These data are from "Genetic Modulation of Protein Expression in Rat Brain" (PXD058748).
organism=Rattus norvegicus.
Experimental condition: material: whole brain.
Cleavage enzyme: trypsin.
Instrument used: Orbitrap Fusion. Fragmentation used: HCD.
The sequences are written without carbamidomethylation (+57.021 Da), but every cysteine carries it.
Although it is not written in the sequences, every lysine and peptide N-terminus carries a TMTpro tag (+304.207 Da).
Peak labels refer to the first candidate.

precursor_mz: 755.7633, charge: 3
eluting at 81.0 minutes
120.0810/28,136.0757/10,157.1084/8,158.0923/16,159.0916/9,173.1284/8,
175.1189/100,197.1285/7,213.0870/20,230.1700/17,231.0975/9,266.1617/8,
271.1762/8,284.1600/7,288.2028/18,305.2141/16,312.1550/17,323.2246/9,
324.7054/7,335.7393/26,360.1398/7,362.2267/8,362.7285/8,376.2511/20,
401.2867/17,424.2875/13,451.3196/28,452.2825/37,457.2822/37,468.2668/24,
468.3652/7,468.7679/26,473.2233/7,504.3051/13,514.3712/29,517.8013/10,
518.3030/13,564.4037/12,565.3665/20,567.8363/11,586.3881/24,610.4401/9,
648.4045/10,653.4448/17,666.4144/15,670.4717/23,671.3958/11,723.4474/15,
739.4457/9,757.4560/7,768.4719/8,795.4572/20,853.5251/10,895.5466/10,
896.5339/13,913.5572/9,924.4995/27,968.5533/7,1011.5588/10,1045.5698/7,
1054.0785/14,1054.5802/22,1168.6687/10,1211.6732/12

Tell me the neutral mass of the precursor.
The value is 2264.268 Da, the product of (m/z − 1.00728) and 3.

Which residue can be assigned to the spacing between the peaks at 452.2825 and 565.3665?
Observed 113.0840, residue mass 113.0841, matched to leucine or isoleucine (L/I).

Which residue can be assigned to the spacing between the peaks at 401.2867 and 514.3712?
Spacing 113.0845 -> leucine or isoleucine (L/I), residue mass 113.0841.

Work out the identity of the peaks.
175.1189 y1 +R
288.2028 y2 +I
401.2867 y3 +I
514.3712 y4 +I
670.4717 y5 +R
335.7393 y5^2
913.5572 y7 +QD
457.2822 y7^2
671.3958 y11^2
452.2825 b1 +F
565.3665 b2 +L
666.4144 b3 +T
795.4572 b4 +E
924.4995 b5 +E
157.1084 y1-18
158.0923 y1-17
271.1762 y2-17
653.4448 y5-17
768.4719 y6-17
895.5466 y7-18
896.5339 y7-17
1011.5588 y8-17
1211.6732 y10-17
648.4045 b3-18
424.2875 a1
213.0870 int(TE-18)
231.0975 int(TE)
360.1398 int(TEE)
473.2233 int(LTEE)
120.0810 immonium F
305.2141 whole tag

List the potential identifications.
FLTEELSLDQDRIIIR
Assignment confidence: 99%

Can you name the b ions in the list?
b1, b2, b3, b4 and b5.

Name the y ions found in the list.
y1, y2, y3, y4, y5, y7 and y11.

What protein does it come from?
D-dopachrome decarboxylase (Ddt, P80254), residues 84 to 99.

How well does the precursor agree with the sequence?
The theoretical value, m/z 755.7640, yields a relative error of -0.9 ppm.